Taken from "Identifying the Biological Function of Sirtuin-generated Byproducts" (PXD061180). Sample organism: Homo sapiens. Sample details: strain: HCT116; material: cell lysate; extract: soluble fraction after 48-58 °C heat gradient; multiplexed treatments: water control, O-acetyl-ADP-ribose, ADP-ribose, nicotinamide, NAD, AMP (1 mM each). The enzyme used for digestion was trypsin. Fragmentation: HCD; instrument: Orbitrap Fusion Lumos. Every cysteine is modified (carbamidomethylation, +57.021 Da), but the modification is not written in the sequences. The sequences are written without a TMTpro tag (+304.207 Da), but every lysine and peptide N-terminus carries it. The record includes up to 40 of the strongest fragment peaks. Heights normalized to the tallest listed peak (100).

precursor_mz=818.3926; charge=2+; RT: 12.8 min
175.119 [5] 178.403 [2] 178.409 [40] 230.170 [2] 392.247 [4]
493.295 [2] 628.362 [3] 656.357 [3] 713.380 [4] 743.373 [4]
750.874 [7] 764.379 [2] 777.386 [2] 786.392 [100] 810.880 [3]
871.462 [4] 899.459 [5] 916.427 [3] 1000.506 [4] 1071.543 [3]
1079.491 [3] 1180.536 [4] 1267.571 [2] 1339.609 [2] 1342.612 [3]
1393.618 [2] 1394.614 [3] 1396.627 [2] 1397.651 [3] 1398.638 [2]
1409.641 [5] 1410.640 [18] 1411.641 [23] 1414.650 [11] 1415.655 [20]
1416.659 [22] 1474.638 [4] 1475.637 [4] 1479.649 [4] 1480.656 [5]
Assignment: STYGWTANM(ox)ER [probable, 90%]
Modified residues: oxidation on M9; Formula: C64[13C]7H107N17[15N]2O23S; Matched intensity: 43%; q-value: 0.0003; Measured neutral mass: 1634.771 Da
Peaks accounted for:
175.119 [5] [y1] 178.403 [2] [unassigned] 178.409 [40] [unassigned] 230.170 [2] [unassigned] 392.247 [4] [b1]
493.295 [2] [b2] 628.362 [3] [a3] 656.357 [3] [b3] 713.380 [4] [b4] 743.373 [4] [unassigned]
750.874 [7] [unassigned] 764.379 [2] [unassigned] 777.386 [2] [unassigned] 786.392 [100] [prec-CH4SO(2+)] 810.880 [3] [unassigned]
871.462 [4] [a5] 899.459 [5] [b5] 916.427 [3] [y8-CH4SO] 1000.506 [4] [b6] 1071.543 [3] [b7]
1079.491 [3] [y9-CH4SO] 1180.536 [4] [y10-CH4SO] 1267.571 [2] [unassigned] 1339.609 [2] [unassigned] 1342.612 [3] [unassigned]
1393.618 [2] [unassigned] 1394.614 [3] [unassigned] 1396.627 [2] [unassigned] 1397.651 [3] [unassigned] 1398.638 [2] [unassigned]
1409.641 [5] [unassigned] 1410.640 [18] [unassigned] 1411.641 [23] [unassigned] 1414.650 [11] [unassigned] 1415.655 [20] [unassigned]
1416.659 [22] [unassigned] 1474.638 [4] [unassigned] 1475.637 [4] [unassigned] 1479.649 [4] [unassigned] 1480.656 [5] [unassigned]